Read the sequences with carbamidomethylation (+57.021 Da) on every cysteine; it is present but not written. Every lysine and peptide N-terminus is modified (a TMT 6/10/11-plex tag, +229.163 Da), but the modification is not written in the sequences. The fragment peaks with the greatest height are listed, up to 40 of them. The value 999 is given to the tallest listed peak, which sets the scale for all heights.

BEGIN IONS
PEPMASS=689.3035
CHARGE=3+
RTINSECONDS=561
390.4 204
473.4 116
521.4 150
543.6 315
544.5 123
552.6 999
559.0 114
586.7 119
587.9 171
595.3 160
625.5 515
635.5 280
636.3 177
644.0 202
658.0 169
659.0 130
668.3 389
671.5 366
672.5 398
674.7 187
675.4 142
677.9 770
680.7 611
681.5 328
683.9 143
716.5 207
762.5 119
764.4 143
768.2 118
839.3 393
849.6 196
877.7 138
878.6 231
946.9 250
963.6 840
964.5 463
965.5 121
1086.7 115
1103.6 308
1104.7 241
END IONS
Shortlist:
  ENSDSSNPENQNMNTR	high, 99%
Molecular formula: C76[13C]4H129N26[15N]O35S; Mass error: -4.0 ppm; Source protein: Protein phosphatase 1 regulatory subunit 3A (Ppp1r3a, Q99MR9); Position in protein: 612-627; Organism: Mus musculus; Measured neutral mass: 2064.889 Da
Ions assigned:
m/z 390.4: y3
m/z 473.4: b2
m/z 521.4: y4
m/z 552.6: y9(2+)
m/z 595.3: b9(2+)
m/z 635.5: y5
m/z 675.4: b4
m/z 716.5: b11(2+)
m/z 762.5: b5
m/z 764.4: b12-H2O(2+)
m/z 839.3: b13(2+)
m/z 849.6: b6
m/z 963.6: b7
m/z 964.5: b7 isotope
m/z 1103.6: y9
m/z 1104.7: y9 isotope

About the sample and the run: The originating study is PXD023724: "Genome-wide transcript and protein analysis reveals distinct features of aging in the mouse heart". Species: Mus musculus. Sample conditions: strain: Diversity Outbred; material: heart; mixed in run: 10 mice of ages 6, 12 and 18 months, both sexes. Proteolysis was carried out with trypsin. Note that the data were acquired on Orbitrap Fusion with CID fragmentation. Fragment tolerance: 0.5 m/z.